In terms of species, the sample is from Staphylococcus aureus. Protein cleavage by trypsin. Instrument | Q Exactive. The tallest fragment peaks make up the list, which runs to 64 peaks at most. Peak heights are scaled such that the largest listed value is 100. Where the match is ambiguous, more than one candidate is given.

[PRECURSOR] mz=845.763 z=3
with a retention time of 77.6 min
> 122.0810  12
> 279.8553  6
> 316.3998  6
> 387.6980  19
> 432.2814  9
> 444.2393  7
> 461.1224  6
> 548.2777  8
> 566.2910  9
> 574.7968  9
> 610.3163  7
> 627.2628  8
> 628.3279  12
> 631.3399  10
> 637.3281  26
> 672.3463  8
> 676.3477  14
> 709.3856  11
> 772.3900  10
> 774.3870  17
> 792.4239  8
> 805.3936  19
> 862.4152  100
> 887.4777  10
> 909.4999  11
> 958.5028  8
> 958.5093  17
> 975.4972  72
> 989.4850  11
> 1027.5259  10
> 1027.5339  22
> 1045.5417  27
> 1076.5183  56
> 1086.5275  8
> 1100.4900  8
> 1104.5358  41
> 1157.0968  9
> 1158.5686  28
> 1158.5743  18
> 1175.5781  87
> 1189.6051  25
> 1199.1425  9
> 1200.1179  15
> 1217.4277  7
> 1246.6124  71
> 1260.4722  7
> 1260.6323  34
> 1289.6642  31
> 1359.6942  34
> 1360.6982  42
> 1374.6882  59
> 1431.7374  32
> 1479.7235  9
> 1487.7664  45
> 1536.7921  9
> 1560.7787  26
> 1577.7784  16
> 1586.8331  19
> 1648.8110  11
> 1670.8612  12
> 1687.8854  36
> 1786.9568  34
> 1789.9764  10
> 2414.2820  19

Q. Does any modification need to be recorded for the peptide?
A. None to report.

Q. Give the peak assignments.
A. y(4) 432.2814, y(6) 676.3477, y(7) 805.3936, y(8) 862.4152, y(9) 975.4972, y(10) 1104.5358, y(11) 1175.5781, y(12) 1246.6124, y(13) 1359.6942, y(15) 1577.7784, y(16) 1648.8110, b(5) 566.2910, b(6) 637.3281, b(7) 774.3870, b(7)^2 387.6980, b(8) 887.4777, b(8)^2 444.2393, b(9) 958.5093, b(10) 1045.5417, b(12) 1289.6642, b(13) 1360.6982, b(14) 1431.7374, b(15) 1560.7787, y(10)-H2O 1086.5275, b(5)-H2O 548.2777, b(10)-H2O 1027.5339, b(11)-H2O 1158.5743

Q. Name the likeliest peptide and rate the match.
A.
1. HSIEVAHLASMLAAELGEDETLAK | 0.99